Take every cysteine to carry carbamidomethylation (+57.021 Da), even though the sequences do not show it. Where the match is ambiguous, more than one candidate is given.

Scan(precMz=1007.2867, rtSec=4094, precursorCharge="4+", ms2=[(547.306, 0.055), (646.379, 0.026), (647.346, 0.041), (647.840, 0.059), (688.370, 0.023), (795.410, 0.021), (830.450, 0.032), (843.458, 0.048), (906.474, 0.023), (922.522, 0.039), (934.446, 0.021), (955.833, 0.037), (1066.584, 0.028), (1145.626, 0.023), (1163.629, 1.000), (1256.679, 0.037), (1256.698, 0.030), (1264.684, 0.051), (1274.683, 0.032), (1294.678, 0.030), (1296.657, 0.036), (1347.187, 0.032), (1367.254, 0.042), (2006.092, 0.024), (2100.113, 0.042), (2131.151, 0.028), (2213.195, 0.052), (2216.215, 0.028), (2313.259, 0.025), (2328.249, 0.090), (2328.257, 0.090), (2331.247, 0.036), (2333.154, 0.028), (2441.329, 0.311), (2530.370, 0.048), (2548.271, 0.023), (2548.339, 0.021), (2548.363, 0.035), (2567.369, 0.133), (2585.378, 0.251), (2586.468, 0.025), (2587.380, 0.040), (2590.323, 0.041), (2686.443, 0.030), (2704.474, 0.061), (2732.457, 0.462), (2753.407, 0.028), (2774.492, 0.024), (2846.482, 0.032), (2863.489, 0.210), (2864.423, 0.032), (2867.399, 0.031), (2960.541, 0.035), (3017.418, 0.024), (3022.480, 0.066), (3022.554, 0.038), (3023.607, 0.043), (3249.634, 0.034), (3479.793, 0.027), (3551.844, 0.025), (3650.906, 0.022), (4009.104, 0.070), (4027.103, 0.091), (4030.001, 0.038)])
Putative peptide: IFDESGKLILSAPLGSNKTEINLSGFMPGSYIVAVETK, 0.90
Modifications: none | Elemental formula: C182H293N43O57S | Theoretical neutral mass: 4025.1071 Da | Error: +2.6 ppm | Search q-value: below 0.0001 | Species: Chryseobacterium nematophagum | Order taken from the database: I1-D3, E4-S5, G6-I9, L10-A12, P13-N22, G29-S30, Y31-I32, A34-K38
Explained peaks: 1163.629 y_11, 2732.457 b_26, 2441.329 b_23, 2585.378 b_25, 2863.489 b_27, 2567.369 b_25-18, 2328.249 b_22, 647.840 y_12(2+), 547.306 y_5, 1264.684 b_24(2+), 843.458 b_24(3+), 3023.607 y_29, 922.522 y_8, 1256.679 b_12-18, 2960.541 b_28, 3249.634 b_31-18, 2846.482 b_27-17, 1274.683 b_12, 1294.678 y_12, 1066.584 y_10, 3479.793 b_33, 646.379 y_6, 1145.626 y_33(3+), 3650.906 y_35

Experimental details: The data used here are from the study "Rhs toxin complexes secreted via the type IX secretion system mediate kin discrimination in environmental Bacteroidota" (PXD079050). The sample material stems from Chryseobacterium nematophagum. Sample conditions: material: culture supernatant (secreted proteins); genotype: wild type; time: overnight culture; extract: TCA precipitation. enzyme=trypsin. Analysis was carried out on timsTOF HT.